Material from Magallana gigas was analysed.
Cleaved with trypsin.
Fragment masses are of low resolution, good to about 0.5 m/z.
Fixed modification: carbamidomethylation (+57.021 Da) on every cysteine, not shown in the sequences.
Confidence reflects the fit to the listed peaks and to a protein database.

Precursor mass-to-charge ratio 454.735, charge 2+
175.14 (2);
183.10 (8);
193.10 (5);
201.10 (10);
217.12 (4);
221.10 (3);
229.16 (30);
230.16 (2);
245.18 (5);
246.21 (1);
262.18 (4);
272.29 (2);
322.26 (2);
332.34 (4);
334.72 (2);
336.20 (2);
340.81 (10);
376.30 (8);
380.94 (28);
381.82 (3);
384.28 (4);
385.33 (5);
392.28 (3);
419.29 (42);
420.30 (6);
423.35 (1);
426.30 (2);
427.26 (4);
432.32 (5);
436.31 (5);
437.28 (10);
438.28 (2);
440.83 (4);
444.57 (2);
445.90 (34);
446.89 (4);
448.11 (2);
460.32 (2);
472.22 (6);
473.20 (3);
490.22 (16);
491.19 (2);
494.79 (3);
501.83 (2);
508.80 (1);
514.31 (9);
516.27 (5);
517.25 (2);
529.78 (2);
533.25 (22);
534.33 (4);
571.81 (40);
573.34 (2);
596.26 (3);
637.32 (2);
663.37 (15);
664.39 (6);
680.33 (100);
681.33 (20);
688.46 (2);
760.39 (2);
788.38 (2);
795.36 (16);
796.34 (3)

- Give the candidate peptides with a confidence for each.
  IDFNPFR
Estimated confidence: 0.99

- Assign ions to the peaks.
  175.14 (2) y1;
183.10 (8) n/a;
193.10 (5) n/a;
201.10 (10) a2;
217.12 (4) n/a;
221.10 (3) n/a;
229.16 (30) b2;
230.16 (2) n/a;
245.18 (5) n/a;
246.21 (1) n/a;
262.18 (4) n/a;
272.29 (2) n/a;
322.26 (2) n/a;
332.34 (4) n/a;
334.72 (2) n/a;
336.20 (2) n/a;
340.81 (10) y5++;
376.30 (8) b3;
380.94 (28) n/a;
381.82 (3) n/a;
384.28 (4) n/a;
385.33 (5) n/a;
392.28 (3) n/a;
419.29 (42) y3;
420.30 (6) y3 isotope;
423.35 (1) n/a;
426.30 (2) n/a;
427.26 (4) n/a;
432.32 (5) n/a;
436.31 (5) n/a;
437.28 (10) n/a;
438.28 (2) n/a;
440.83 (4) n/a;
444.57 (2) n/a;
445.90 (34) precursor-H2O++;
446.89 (4) n/a;
448.11 (2) n/a;
460.32 (2) n/a;
472.22 (6) b4-H2O;
473.20 (3) n/a;
490.22 (16) b4;
491.19 (2) b4 isotope;
494.79 (3) n/a;
501.83 (2) n/a;
508.80 (1) n/a;
514.31 (9) n/a;
516.27 (5) y4-NH3;
517.25 (2) y4-NH3 isotope;
529.78 (2) n/a;
533.25 (22) y4;
534.33 (4) y4 isotope;
571.81 (40) n/a;
573.34 (2) n/a;
596.26 (3) n/a;
637.32 (2) n/a;
663.37 (15) y5-NH3;
664.39 (6) y5-NH3 isotope;
680.33 (100) y5;
681.33 (20) y5 isotope;
688.46 (2) n/a;
760.39 (2) n/a;
788.38 (2) n/a;
795.36 (16) y6;
796.34 (3) y6 isotope

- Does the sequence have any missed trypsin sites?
  No site was missed.

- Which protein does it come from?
  Deoxynucleoside kinase domain-containing protein (A0A8W8MEW5), residues 303 to 309; number of other genes with the same peptide: 6.

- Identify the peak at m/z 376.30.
  That peak, m/z 376.30, is b3: the first 3 residues (IDF), charge 1+.

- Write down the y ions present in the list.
  y1, y3, y4, y5 and y6.